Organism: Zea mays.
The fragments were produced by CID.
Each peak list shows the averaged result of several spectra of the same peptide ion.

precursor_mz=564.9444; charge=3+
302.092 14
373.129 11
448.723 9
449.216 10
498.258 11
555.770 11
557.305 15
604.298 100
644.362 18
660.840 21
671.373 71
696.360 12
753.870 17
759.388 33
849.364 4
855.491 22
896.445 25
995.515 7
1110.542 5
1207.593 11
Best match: DADALPDVHDGIDALR, probability 99%
Theoretical neutral mass: 1691.8115 Da
Matched intensity: 71%
Backbone bonds with an ion: 9 of 15
Peak assignments: 302.092 is b3 | 373.129 is b4 | 448.723 is y8^2+ | 498.258 is y9^2+ | 555.770 is y10^2+ | 604.298 is y11^2+ | 644.362 is y6 | 660.840 is y12^2+ | 696.360 is y13^2+ | 753.870 is y14^2+ | 759.388 is y7 | 896.445 is y8 | 995.515 is y9 | 1110.542 is y10 | 1207.593 is y11